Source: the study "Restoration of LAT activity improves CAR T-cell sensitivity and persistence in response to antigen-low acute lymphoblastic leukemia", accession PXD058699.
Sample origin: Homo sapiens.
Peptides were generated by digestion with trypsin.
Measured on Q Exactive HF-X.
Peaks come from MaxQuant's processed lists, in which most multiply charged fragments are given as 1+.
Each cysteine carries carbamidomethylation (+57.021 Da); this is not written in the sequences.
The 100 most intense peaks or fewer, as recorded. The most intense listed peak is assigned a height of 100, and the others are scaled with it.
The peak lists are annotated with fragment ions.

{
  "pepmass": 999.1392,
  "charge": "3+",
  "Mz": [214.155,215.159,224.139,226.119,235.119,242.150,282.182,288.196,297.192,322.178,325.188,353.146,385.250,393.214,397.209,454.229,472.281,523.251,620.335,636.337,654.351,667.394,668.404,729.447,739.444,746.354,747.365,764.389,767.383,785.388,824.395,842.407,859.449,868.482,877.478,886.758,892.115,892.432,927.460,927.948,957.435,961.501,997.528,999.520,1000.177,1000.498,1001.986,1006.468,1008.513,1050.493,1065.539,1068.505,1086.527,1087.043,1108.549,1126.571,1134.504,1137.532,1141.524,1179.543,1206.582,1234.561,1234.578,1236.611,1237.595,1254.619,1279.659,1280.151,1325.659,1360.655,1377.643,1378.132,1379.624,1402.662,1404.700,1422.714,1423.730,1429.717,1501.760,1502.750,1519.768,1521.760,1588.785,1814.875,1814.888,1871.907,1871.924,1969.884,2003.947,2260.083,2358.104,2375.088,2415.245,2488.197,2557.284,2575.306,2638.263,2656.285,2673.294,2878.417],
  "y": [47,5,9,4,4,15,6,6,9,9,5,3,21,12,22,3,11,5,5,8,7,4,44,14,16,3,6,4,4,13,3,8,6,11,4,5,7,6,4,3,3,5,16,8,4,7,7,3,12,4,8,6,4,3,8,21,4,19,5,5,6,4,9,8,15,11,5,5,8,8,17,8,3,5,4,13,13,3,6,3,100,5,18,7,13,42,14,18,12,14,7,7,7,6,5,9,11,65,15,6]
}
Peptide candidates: no peptide assigned
Observed mass: 2994.396 Da